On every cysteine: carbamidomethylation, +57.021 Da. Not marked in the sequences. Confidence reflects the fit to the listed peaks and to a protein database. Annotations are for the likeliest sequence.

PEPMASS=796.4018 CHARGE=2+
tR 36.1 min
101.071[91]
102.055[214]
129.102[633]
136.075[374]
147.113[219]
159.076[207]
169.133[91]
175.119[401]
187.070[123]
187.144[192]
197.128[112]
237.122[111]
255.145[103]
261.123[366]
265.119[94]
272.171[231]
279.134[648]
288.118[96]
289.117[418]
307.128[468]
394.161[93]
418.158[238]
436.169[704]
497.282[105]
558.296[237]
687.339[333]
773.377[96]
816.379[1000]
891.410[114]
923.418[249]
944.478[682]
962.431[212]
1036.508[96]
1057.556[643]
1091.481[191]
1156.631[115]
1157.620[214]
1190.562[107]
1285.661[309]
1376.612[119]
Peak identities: 102.055 = E immonium, 136.075 = Y immonium, 175.119 = y1, 255.145 = y2-17, 272.171 = y2, 279.134 = a2, 289.117 = b2-18, 307.128 = b2, 418.158 = b3-18, 436.169 = b3, 558.296 = y5, 687.339 = y6, 816.379 = y7, 944.478 = y8, 1057.556 = y9, 1156.631 = y10, 1285.661 = y11
Candidate peptides: {"[Acetyl]-TYEVLKEETANPR": 0.80}
Observed mass: 1590.789 Da

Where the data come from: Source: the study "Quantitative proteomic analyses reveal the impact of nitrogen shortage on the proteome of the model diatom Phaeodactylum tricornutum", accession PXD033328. The material is from Phaeodactylum tricornutum. Conditions of this sample: strain: Pt1 CCMP2561; material: cells; time: 7 days. Peptides were produced with trypsin as the protease. MS instrument: Q Exactive HF | fragmentation: HCD.